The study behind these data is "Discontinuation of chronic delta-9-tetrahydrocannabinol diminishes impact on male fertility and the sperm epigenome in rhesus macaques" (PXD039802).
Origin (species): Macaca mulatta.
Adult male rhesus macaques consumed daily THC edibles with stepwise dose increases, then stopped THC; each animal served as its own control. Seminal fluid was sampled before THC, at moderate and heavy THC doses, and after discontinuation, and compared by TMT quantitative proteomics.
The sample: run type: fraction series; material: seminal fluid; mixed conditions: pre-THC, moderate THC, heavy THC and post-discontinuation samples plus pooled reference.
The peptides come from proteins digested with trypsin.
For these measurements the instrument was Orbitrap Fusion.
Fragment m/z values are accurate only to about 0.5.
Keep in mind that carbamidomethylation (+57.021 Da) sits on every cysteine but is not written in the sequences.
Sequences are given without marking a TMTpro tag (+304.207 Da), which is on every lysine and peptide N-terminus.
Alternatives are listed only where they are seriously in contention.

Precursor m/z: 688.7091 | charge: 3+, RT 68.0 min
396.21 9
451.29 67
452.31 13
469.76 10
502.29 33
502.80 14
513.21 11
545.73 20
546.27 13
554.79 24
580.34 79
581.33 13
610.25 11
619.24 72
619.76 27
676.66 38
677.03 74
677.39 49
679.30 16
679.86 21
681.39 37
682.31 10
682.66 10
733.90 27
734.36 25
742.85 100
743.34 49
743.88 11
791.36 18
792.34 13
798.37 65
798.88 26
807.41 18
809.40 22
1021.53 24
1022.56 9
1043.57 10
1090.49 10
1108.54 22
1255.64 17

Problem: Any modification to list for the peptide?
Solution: No reportable modification.

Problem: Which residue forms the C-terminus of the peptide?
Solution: Residue: lysine (K).

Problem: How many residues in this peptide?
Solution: 13 amino acid residues.

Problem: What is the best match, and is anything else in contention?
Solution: DVSQSSLSFQTEK (99%)

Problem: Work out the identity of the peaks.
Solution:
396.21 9 unknown
451.29 67 y1+
452.31 13 y1+ M+1
469.76 10 unknown
502.29 33 b7-H2O++
502.80 14 unknown
513.21 11 y6-H2O++
545.73 20 b8-H2O++
546.27 13 unknown
554.79 24 b8++
580.34 79 y2+
581.33 13 y2+ M+1
610.25 11 unknown
619.24 72 b9-H2O++
619.76 27 unknown
676.66 38 unknown
677.03 74 unknown
677.39 49 unknown
679.30 16 unknown
679.86 21 unknown
681.39 37 y3+
682.31 10 y3+ M+1
682.66 10 precursor-H2O+++
733.90 27 b11-H2O++
734.36 25 b4+
742.85 100 b11++
743.34 49 unknown
743.88 11 unknown
791.36 18 y4-H2O+
792.34 13 unknown
798.37 65 b12-H2O++
798.88 26 unknown
807.41 18 b12++
809.40 22 y4+
1021.53 24 b7+
1022.56 9 b7+ M+1
1043.57 10 y6+
1090.49 10 b8-H2O+
1108.54 22 b8+
1255.64 17 b9+

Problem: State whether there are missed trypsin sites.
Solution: Missed cleavages: none.

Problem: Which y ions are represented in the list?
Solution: y1, y2, y3, y4 and y6.